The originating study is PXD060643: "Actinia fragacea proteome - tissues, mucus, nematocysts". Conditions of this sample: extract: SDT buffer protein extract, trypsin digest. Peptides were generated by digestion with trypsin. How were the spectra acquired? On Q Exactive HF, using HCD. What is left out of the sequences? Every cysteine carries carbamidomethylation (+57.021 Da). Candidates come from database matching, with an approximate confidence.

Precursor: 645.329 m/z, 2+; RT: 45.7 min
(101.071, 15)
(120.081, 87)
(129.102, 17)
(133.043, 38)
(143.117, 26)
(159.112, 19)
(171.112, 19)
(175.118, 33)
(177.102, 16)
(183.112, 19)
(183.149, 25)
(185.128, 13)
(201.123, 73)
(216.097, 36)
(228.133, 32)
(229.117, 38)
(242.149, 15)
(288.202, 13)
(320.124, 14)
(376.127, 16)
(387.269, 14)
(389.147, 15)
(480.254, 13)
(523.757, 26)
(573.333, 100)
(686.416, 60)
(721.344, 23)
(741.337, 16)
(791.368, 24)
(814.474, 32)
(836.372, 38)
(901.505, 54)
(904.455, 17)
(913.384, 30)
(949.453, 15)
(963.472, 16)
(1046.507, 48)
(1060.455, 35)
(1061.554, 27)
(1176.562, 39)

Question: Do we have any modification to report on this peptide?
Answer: Negative.

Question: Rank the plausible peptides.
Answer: IDCSQIGEVLR
Assignment confidence: 99%

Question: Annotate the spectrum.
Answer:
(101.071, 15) imm Q
(120.081, 87) unassigned
(129.102, 17) unassigned
(133.043, 38) imm C(cam)
(143.117, 26) internal IG-CO
(159.112, 19) unassigned
(171.112, 19) internal IG
(175.118, 33) y1
(177.102, 16) unassigned
(183.112, 19) unassigned
(183.149, 25) unassigned
(185.128, 13) unassigned
(201.123, 73) a2
(216.097, 36) internal SQ
(228.133, 32) unassigned
(229.117, 38) b2
(242.149, 15) internal QI
(288.202, 13) y2
(320.124, 14) unassigned
(376.127, 16) internal CSQ
(387.269, 14) y3
(389.147, 15) b3
(480.254, 13) unassigned
(523.757, 26) unassigned
(573.333, 100) y5
(686.416, 60) y6
(721.344, 23) unassigned
(741.337, 16) unassigned
(791.368, 24) unassigned
(814.474, 32) y7
(836.372, 38) unassigned
(901.505, 54) y8
(904.455, 17) unassigned
(913.384, 30) unassigned
(949.453, 15) unassigned
(963.472, 16) unassigned
(1046.507, 48) unassigned
(1060.455, 35) unassigned
(1061.554, 27) unassigned
(1176.562, 39) y10